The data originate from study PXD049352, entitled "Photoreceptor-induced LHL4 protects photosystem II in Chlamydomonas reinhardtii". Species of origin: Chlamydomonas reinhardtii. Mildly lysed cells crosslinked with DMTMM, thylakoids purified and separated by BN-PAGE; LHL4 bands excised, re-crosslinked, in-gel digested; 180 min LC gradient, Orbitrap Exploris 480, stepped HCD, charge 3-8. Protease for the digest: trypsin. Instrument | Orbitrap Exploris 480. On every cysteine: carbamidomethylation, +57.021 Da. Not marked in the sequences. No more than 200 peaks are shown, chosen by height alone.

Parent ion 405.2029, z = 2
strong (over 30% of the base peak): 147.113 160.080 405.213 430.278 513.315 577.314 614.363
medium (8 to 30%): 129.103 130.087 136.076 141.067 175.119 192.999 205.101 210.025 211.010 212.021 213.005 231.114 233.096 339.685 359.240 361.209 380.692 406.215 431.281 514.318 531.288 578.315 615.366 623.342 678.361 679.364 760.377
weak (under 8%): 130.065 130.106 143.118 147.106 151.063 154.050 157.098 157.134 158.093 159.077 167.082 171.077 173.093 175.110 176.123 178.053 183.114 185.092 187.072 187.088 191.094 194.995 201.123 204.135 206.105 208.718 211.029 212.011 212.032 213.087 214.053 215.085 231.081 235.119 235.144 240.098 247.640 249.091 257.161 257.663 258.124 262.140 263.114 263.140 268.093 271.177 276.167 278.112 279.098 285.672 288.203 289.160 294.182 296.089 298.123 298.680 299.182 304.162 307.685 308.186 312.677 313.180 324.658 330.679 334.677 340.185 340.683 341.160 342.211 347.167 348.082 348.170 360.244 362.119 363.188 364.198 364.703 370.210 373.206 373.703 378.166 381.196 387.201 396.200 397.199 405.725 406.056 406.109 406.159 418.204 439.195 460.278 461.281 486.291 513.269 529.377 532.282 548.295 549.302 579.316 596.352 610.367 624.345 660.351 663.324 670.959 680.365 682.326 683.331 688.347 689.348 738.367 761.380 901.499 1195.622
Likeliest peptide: MTM[Oxidation]AALR - very high, 99%
PTMs: oxidation on M3
Molecular formula: C32H60N10O10S2
Share of listed intensity explained: 37%
Backbone bonds with an ion: 6 of 6
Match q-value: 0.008
Protein: NmrA-like domain-containing protein (CHLRE_02g142146v5, A8JDK2)
Organism: Chlamydomonas reinhardtii
Observed mass: 808.391 Da
Order not fixed by the main ion series: none
Ion assignments: 430.278: y4; 577.314: y5; 513.315: y5-CH4SO; 614.363: y6-CH4SO; 175.119: y1; 678.361: y6; 205.101: a2; 339.685: y6^2; 431.281: y4 iso1; 615.366: y6-CH4SO iso1; 359.240: y3; 679.364: y6 iso1; 233.096: b2; 578.315: y5 iso1; 514.318: y5-CH4SO iso1; 307.685: y6-CH4SO^2; 257.161: y5-CH4SO^2; 373.206: prec-CH4SO^2; 340.185: y6^2 iso1; 288.203: y2; 289.160: y5^2; 158.093: y1-NH3; 360.244: y3 iso1; 271.177: y2-NH3; 257.663: y5-CH4SO^2 iso1; 308.186: y6-CH4SO^2 iso1; 579.316: y5 iso2; 362.119: b3-H2O; 215.085: b2-H2O; 396.200: prec-H2O^2; 340.683: y6^2 iso2; 680.365: y6 iso2; 176.123: y1 iso1; 660.351: y6-H2O; 330.679: y6-H2O^2; 342.211: y3-NH3; 206.105: a2 iso1